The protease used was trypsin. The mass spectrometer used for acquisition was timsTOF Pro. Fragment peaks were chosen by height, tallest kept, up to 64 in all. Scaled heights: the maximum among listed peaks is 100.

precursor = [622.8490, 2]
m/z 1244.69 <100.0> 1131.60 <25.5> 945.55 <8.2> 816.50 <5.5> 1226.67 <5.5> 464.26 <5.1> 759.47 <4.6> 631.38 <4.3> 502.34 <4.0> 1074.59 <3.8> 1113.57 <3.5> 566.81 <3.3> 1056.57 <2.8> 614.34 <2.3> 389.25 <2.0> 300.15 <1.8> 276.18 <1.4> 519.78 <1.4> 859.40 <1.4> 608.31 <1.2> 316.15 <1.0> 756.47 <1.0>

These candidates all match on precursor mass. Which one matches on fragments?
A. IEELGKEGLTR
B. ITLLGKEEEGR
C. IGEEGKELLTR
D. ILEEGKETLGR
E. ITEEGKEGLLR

Answer: C
In terms of matched b and y ions, the counts are 2 for A, 1 for B, 9 for C, 1 for D and 1 for E.

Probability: 99%
Peaks accounted for:
- b3, 300.15
- y3, 389.25
- y8-18^2, 464.26
- y4, 502.34
- precursor-17^2, 614.34
- y5, 631.38
- y6, 759.47
- y7, 816.50
- y8, 945.55
- y9-18, 1056.57
- y9, 1074.59
- y10, 1131.60
- precursor, 1244.69